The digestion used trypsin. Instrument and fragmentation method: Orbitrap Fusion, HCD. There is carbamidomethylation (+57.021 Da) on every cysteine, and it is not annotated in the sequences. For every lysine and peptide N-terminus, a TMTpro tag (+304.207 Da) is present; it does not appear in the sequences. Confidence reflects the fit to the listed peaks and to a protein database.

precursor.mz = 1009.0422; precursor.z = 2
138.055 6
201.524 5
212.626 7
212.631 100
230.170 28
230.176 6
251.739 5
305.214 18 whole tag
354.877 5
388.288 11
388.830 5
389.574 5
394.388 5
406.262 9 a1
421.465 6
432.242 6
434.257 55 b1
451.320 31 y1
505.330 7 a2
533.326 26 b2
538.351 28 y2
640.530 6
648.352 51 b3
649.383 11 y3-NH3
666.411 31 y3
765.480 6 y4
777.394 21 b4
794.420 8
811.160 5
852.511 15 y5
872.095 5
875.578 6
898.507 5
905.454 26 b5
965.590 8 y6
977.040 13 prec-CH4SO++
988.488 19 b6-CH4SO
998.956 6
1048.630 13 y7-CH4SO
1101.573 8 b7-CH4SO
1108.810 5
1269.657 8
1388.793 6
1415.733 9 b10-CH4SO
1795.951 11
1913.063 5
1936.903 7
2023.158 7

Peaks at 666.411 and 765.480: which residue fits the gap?
The gap comes to 99.069. The residue that fits is valine (V), residue mass 99.068.

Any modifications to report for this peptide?
Yes, it carries oxidation on M6.

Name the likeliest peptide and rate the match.
#1 EVDEQM[Oxidation]LSVQSK (prob. 0.99)

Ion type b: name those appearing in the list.
b1, b2, b3, b4 and b5.

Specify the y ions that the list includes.
y1, y2, y3, y4, y5 and y6.

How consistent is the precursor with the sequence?
Error in ppm: +0.2 (calculated m/z 1009.0420).

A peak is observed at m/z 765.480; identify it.
m/z 765.480 is labelled y4, which refers to the last 4 residues (VQSK), charge 1+.